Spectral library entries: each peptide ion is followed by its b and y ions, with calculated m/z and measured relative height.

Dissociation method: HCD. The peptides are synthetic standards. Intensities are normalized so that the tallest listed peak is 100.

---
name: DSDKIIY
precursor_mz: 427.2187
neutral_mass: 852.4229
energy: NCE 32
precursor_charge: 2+
mzs: [182.081,203.066,295.165,318.093,446.188,536.344,559.272,651.371,672.356,738.403]
intensities: [100,10,6,5,30,2,75,4,13,2]
annotation: ["y1","b2","y2","b3","b4","y4","b5","y5","b6","y6"]

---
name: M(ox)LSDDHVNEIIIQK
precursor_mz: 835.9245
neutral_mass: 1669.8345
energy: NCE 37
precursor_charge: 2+
mzs: [147.113,261.127,275.171,348.159,388.255,463.186,464.695,501.340,529.216,547.322,578.213,585.758,604.835,614.424,705.865,715.272,743.466,762.407,814.340,857.509,928.383,956.578,1057.426,1093.636,1170.510,1283.594,1396.678,1410.722]
intensities: [41,31,55,7,53,4,7,21,60,4,12,5,4,8,7,39,3,3,31,16,16,7,100,5,63,25,4,4]
annotation: ["y1","b2","y2","b3","y3","b4","b8++","y4","b9++","y9++","b5","b10++","y10++","y5","y12++","b6","y6","y13++","b7","y7","b8","y8","b9","y9","b10","b11","b12","y12"]

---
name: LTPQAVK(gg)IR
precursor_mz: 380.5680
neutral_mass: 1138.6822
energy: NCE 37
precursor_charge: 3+
mzs: [175.119,215.139,288.203,315.208,530.341,629.409,700.446,828.505]
intensities: [76,21,43,3,42,30,100,46]
annotation: ["y1","b2","y2","y4++","y3","y4","y5","y6"]

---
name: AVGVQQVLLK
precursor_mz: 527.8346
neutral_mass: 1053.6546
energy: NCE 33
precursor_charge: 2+
mzs: [147.113,171.113,228.134,260.197,327.203,364.737,373.281,414.271,455.261,472.349,492.316,600.408,682.388,728.466,827.535,884.556,983.625]
intensities: [22,58,49,19,6,6,25,4,3,16,5,19,2,50,8,100,1]
annotation: ["y1","b2","b3","y2","b4","y6++","y3","y7++","b5","y4","y9++","y5","b7","y6","y7","y8","y9"]

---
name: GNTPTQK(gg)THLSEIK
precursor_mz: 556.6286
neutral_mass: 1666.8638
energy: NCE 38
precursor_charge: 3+
mzs: [147.113,172.072,260.197,273.119,363.711,389.239,476.271,535.304,589.356,599.333,649.857,698.383,726.414,748.907,827.462,1069.600,1197.659,1298.706]
intensities: [74,100,75,27,4,8,48,11,34,6,30,43,33,3,43,25,8,12]
annotation: ["y1","b2","y2","b3","y6++","y3","y4","y8++","y5","y9++","y10++","y11++","y6","y12++","y7","y8","y9","y10"]

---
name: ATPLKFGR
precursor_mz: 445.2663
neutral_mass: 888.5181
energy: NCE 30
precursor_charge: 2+
mzs: [173.092,175.119,232.140,254.156,310.698,359.224,379.209,409.748,507.304,620.388,717.441]
intensities: [12,3,2,2,4,100,17,8,44,25,52]
annotation: ["b2","y1","y2","y4++","y5++","y6++","y3","y7++","y4","y5","y6"]

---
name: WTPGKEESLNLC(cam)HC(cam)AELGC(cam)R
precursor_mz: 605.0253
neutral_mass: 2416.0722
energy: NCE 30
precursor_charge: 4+
mzs: [175.119,288.134,392.171,501.716,505.255,581.731,634.298,638.273,659.298,678.305,695.295,705.335,710.656,744.338,751.837,795.353,859.874,865.365,915.421,924.395,988.443,1002.424,1016.953,1162.455]
intensities: [2,15,6,6,6,7,5,6,6,8,14,16,100,9,4,6,7,8,2,11,1,5,5,2]
annotation: ["y1","b2","y3","y8++","y4","y9++","y5","y10++","y16+++","y17+++","y11++","y6","y18+++","y19+++","y12++","y13++","y14++","y7","b8","y15++","y16++","y8","y17++","y9"]

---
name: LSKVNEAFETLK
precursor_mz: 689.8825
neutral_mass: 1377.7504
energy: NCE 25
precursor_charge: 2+
mzs: [147.113,329.218,361.245,428.287,589.824,633.340,637.356,708.393,837.435,951.478,1050.547,1178.642]
intensities: [17,25,17,42,100,75,8,25,17,92,67,8]
annotation: ["y1","b3","y3","b4","y10++","y11++","y5","y6","y7","y8","y9","y10"]

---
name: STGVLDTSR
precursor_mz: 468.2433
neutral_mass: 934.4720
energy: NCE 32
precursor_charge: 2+
mzs: [175.119,189.087,246.108,262.151,296.158,345.177,363.199,478.226,573.288,591.310,690.378,747.400,848.447]
intensities: [6,25,15,3,2,7,36,41,3,95,16,100,2]
annotation: ["y1","b2","b3","y2","y5++","b4","y3","y4","b6","y5","y6","y7","y8"]